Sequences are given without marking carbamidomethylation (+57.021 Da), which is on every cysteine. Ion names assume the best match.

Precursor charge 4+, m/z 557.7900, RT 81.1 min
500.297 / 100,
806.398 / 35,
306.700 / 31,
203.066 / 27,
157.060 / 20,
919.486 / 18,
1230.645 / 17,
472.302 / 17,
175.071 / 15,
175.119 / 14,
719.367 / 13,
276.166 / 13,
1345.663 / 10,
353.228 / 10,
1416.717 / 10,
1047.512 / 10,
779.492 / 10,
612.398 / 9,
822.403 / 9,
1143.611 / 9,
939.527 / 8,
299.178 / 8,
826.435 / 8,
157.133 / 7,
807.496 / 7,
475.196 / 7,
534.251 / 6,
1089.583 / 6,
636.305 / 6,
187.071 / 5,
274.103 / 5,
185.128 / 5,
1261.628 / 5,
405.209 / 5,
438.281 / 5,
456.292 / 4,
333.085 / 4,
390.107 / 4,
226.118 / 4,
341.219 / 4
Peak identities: 175.119 = y1 | 276.166 = y2 | 405.209 = y3 | 534.251 = y4 | 719.367 = y6 | 806.398 = y7 | 919.486 = y8 | 1089.583 = y10 | 1261.628 = y12 | 353.228 = b3 | 500.297 = b4 | 299.178 = b5^2 | 807.496 = b7 | 472.302 = a4 | 779.492 = a7 | 333.085 = internal-CGD | 390.107 = internal-CGDG
Likeliest peptide: RPVFPPLCGDGLLSGKEETR
Estimated confidence: 90%
Elemental formula: C97H158N28O30S
Theoretical neutral mass: 2227.1419 Da
Precursor error: -4.9 ppm
Intensity explained: 54%
Bond coverage: 13 of 19
Taxon: Homo sapiens
Precursor neutral mass: 2227.131 Da
Order not shown by the fragments: R1-V3, P6-L7, G9-D10, G11-L12, G15-K16

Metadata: Organism: Homo sapiens. Recorded for this sample: material: cultured cells; fraction: HILIC fraction 12. Proteolysis: trypsin. The fragments were produced by HCD.